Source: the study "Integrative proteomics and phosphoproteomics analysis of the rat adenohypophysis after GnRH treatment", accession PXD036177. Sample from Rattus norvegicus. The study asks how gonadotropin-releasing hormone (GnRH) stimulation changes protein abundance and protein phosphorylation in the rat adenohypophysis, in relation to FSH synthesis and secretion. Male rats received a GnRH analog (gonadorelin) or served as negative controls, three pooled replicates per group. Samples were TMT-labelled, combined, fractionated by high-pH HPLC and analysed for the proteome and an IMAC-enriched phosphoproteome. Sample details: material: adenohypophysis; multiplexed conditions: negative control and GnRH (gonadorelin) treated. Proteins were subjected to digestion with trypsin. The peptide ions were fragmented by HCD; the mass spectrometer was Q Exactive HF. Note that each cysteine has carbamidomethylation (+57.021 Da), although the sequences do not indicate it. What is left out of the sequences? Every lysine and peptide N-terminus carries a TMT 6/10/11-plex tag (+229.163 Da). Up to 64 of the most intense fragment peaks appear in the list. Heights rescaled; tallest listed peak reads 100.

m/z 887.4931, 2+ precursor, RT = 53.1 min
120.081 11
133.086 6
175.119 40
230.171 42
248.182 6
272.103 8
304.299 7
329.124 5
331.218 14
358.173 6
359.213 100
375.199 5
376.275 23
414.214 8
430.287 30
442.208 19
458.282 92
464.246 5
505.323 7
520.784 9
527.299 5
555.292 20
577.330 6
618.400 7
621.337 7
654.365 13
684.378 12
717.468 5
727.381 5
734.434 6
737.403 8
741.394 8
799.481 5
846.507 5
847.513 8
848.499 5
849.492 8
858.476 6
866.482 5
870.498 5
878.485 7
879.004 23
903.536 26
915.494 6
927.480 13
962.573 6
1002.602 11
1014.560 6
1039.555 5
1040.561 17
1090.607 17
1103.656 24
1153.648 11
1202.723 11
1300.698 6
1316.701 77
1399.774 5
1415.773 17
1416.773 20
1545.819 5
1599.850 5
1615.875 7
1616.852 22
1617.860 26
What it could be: {"EVPEGWLIFVAER": 0.99}
Modified residues: only the fixed ones | Formula: C81[13C]4H129N18[15N]O22 | Theoretical neutral mass: 1772.9664 Da | Precursor error: +2.9 ppm | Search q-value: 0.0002 | Organism: Rattus norvegicus
Fragment annotation:
175.119: y1
375.199: y3
621.337: y5
847.513: y7
1090.607: y9
1316.701: y11
1415.773: y12
359.213: b1
458.282: b2
684.378: b4
741.394: b5
927.480: b6
1040.561: b7
1153.648: b8
1399.774: b10
358.173: y3-NH3
331.218: a1
430.287: a2
878.485: prec-H2O 2+
120.081: immonium F
230.171: tag ion
1416.773: y12 isotope